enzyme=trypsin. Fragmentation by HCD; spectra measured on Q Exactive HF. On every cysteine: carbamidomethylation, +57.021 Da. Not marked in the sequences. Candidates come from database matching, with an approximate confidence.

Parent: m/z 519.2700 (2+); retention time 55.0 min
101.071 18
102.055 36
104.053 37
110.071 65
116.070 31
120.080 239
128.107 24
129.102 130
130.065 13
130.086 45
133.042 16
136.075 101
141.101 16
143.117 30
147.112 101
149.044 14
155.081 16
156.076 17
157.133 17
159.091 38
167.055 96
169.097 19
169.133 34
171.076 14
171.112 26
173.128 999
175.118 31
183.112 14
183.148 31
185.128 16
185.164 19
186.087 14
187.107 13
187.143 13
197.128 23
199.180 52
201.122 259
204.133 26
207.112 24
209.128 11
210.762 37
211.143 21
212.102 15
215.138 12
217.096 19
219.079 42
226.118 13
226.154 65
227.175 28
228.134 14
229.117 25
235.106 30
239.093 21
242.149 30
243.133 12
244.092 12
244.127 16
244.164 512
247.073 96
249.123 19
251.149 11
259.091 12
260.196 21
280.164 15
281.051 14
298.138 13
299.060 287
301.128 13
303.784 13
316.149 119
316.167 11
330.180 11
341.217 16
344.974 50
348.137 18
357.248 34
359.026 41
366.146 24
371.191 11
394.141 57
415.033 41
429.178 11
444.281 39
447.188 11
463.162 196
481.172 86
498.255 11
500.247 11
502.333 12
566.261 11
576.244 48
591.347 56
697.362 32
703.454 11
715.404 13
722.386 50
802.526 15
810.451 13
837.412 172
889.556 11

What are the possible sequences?
SLDMFSIPK, probability 99%

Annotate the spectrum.
ion	m/z
y1	147.11
y2	244.16
y3	357.25
y4	444.28
y5	591.35
y6	722.39
y7	837.41
b2	201.12
b3	316.15
b4	447.19
y1-H2O	129.10
y1-NH3	130.09
y2-H2O	226.15
b2-H2O	183.11
b3-H2O	298.14
b4-H2O	429.18
b5-H2O	576.24
a2	173.13
internal IP-CO	183.15
internal FS-CO	207.11
internal IP	211.14
internal FS-H2O	217.10
internal DM-CO	219.08
internal LD	229.12
internal FS	235.11
internal DM	247.07
internal MFS-H2O	348.14
internal MFS	366.15
internal DMF	394.14
internal DMFS	481.17
immonium M	104.05
immonium F	120.08

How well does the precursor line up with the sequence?
Referenced to the computed m/z of 519.2704, the error is -0.8 ppm.